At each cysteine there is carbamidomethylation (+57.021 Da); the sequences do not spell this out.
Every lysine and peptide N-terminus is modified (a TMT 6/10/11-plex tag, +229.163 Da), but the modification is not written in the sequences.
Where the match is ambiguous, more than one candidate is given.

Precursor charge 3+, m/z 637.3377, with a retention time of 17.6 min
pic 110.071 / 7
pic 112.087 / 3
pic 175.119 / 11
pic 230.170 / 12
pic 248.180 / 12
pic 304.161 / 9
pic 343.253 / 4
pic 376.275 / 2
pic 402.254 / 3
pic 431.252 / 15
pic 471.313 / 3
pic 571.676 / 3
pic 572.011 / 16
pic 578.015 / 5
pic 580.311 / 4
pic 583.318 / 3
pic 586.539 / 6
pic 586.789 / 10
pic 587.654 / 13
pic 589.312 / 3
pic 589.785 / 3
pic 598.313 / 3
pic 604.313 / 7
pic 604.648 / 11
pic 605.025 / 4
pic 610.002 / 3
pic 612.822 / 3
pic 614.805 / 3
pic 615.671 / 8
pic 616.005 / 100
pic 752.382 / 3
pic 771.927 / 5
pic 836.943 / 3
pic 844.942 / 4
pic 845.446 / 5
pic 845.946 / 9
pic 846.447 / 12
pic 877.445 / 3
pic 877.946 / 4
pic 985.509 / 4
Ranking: {"LQM(+15.99)QSTDAKEER": "90%"}
Molecular formula: C73[13C]8H138N20[15N]2O28S; Calculated monoisotopic mass: 1908.9981 Da; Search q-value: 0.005; Observed mass: 1908.991 Da; Residues the ladder does not order: M3-D7, A8-E10
Labelled peaks:
ion	m/z
immonium R-NH3	112.087
y1	175.119
tag ion	230.170
y2	304.161
b1	343.253
y5++	431.252
b2	471.313
precursor-CH4SO+++	616.005
b7-CH4SO	985.509

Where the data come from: Taxonomy: Danio rerio. The sample: material: liver; extract: IMAC phosphopeptide enrichment; tmt mix: wild type and elovl6 knockout livers. Enzymatic digestion was performed using trypsin. Spectra from Q Exactive Plus, fragmentation method HCD.